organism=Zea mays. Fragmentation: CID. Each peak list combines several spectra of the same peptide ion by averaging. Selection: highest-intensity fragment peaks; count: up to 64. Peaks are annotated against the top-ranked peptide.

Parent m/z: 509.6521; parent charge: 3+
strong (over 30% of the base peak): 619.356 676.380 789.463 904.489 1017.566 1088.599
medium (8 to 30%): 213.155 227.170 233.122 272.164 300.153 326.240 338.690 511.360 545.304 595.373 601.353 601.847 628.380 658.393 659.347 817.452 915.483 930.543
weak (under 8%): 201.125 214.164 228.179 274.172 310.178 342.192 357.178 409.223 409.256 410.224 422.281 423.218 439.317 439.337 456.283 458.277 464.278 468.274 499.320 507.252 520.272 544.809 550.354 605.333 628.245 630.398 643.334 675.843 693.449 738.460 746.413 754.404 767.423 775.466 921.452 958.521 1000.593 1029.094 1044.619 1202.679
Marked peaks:
ion	m/z
b2	213.155
internal LL	227.170
y2	272.164
internal ALD	300.153
y5++	310.178
b3	326.240
y6++	338.690
internal LDL	342.192
y3	409.223
b4	439.317
y10++	544.809
y11++	601.353
y11++ isotope	601.847
y5	619.356
b12++	628.380
y6-NH3	659.347
y6	676.380
b7	738.460
y7	789.463
y8	904.489
y9	1017.566
y10	1088.599
Top candidate: LVLLALDLGPLHPR - 99%
Molecular formula: C72H123N19O17 | Bond coverage: 10 of 13 | Order not fixed by the main ion series: L1-V2, P10-L11, P13-R14